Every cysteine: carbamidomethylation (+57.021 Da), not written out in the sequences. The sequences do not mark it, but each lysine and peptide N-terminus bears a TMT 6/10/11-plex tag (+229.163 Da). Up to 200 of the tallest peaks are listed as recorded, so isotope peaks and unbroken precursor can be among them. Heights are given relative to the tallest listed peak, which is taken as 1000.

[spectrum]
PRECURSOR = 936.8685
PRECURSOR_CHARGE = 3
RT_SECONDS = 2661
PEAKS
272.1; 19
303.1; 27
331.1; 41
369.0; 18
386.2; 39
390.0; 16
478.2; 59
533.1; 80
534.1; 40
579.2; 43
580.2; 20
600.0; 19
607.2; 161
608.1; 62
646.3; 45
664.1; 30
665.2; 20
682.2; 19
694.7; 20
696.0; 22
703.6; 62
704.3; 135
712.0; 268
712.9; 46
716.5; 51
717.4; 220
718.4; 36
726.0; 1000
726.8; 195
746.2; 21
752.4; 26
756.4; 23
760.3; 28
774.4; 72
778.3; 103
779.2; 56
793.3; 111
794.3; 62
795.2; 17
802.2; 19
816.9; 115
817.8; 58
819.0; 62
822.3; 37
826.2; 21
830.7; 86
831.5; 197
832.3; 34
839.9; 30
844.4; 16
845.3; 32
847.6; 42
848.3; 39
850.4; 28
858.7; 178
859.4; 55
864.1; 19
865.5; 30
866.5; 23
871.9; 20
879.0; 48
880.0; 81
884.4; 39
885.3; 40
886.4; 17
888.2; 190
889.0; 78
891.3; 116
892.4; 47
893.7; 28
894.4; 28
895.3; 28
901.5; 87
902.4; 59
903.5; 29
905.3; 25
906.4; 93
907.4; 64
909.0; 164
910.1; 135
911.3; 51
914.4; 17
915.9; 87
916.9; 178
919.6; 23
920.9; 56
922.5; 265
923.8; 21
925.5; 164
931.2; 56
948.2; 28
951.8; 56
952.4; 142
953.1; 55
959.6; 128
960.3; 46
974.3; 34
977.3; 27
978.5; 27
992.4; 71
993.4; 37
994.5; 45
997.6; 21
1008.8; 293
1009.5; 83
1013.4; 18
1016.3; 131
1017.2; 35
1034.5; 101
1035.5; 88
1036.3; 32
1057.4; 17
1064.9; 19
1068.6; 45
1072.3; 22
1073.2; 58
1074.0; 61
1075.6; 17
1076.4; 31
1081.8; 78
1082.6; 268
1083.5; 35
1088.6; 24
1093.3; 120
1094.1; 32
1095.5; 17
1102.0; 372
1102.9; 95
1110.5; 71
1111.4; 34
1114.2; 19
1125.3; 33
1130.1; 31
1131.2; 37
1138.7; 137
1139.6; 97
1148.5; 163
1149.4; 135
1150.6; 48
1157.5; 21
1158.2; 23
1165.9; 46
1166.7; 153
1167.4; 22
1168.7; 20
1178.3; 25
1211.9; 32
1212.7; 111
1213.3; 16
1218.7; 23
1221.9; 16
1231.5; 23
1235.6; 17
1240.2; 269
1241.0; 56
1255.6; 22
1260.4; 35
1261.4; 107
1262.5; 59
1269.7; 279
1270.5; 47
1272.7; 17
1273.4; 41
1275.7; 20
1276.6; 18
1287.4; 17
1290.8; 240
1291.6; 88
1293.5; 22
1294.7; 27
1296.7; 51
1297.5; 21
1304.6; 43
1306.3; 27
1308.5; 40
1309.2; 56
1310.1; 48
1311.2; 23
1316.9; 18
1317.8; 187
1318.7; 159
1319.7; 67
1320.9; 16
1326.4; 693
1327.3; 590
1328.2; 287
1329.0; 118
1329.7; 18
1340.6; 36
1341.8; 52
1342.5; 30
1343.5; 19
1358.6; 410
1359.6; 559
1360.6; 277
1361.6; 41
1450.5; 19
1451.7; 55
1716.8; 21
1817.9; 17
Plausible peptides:
  TFEGNLTTKPINGAIFIFNPR | 0.99
Monoisotopic mass: 2807.5740 Da
Cleavages seen: 17 of 20
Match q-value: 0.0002
Protein: Pre-mRNA-processing-splicing factor 8 (PRPF8, Q6P2Q9)
Protein's organism: Homo sapiens
Assignments: b1 at 331.1 | y3 at 386.2 | b2 at 478.2 | y4 at 533.1 | b3 at 607.2 | b3+i at 608.1 | b9(2+) at 726.0 | b5 at 778.3 | b5+i at 779.2 | y6 at 793.3 | y6+i at 794.3 | b11(2+) at 831.5 | y13(2+) at 858.7 | b12(2+) at 888.2 | b6 at 891.3 | b6+i at 892.4 | y7 at 906.4 | y7+i at 907.4 | y14(2+) at 909.0 | b13(2+) at 916.9 | b14(2+) at 952.4 | y15(2+) or y8-H2O at 959.6 | b15(2+) at 1008.8 | y16(2+) at 1016.3 | y9 at 1034.5 | y18(2+) at 1102.0 | b17(2+) at 1138.7 | y10 at 1148.5 | y10+i at 1149.4 | b18(2+) at 1212.7 | y20(2+) at 1240.2 | b19(2+) at 1269.7 | b20(2+) at 1317.8 | y12 at 1358.6

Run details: In terms of species, the sample is from Homo sapiens. Conditions of this sample: material: cultured cells (cell lysate); medium: RPMI with 10% FBS. Peptides were produced with trypsin as the protease. Instrument = Orbitrap Fusion Lumos; fragmentation = CID. Fragment masses are of low resolution, good to about 0.5 m/z.